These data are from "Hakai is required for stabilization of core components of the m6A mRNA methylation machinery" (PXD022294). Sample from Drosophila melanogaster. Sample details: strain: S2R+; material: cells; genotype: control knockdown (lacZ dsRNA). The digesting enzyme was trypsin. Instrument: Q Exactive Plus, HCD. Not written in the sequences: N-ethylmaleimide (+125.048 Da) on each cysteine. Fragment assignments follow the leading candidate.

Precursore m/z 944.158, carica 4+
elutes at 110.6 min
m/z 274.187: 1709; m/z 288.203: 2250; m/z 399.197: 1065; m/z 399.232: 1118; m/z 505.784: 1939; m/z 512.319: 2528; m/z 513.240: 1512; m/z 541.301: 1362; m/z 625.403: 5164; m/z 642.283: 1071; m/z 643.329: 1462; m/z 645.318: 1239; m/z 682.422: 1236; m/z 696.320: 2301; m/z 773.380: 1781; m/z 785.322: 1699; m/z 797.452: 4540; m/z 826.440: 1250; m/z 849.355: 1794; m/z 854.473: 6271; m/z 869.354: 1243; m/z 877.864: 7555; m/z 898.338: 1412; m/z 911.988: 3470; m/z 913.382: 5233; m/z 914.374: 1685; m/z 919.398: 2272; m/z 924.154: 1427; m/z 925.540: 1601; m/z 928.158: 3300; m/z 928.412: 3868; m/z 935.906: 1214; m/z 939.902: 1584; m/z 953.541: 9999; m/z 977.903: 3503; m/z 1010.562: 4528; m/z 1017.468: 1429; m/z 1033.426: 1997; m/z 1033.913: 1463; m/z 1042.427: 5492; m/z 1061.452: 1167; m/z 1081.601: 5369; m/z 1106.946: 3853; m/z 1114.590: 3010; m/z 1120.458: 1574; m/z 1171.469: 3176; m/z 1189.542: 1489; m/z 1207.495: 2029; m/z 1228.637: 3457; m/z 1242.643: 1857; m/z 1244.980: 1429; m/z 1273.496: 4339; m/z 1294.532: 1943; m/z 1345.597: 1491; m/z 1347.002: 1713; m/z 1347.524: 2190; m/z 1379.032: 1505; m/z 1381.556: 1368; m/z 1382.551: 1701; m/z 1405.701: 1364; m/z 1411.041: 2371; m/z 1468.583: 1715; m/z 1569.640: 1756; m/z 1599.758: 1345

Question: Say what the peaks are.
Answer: 953.541 b9 | 877.864 y17^2 | 854.473 b8 | 1042.427 y20^2 | 1081.601 b11 | 913.382 y18^2 | 625.403 b5 | 797.452 b7 | 1010.562 b10 | 1273.496 y24^2 | 928.412 prec-CH4SO^4 iso1 | 1106.946 y21^2 | 977.903 y19^2 | 1228.637 b12 | 928.158 prec-CH4SO^4 | 1171.469 y22^2 | 512.319 b4 | 1411.041 y27^2 | 919.398 y7 | 1207.495 y10 | 1033.426 y8 | 1294.532 y11 | 505.784 b10^2 | 849.355 y16^2 | 1569.640 y14 | 1468.583 y13 | 1347.002 y25^2 | 1382.551 y12 iso1 | 785.322 y14^2 | 925.540 a9 | 939.902 prec-NH3^4 | 1120.458 y9 | 513.240 y4 | 1033.913 y20-NH3^2 | 643.329 b13^2 | 1244.980 y23^2 | 898.338 y25^3 | 1381.556 y12 | 541.301 b11^2 | 869.354 y17-NH3^2 | 682.422 b6 | 399.232 b3 | 642.283 y5 | 399.197 y3

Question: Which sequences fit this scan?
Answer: RLELLGDGVGAM(ox)GM(ox)EEEEAGGATSSSSSNNYENHDK
Probability correct: 99%

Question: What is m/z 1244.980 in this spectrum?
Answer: m/z 1244.980 corresponds to y23^2, i.e. the last 23 residues (MEEEEAGGATSSSSSNNYENHDK), charge 2+.

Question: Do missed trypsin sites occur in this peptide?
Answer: Yes, 1; the enzyme did not cut after R1.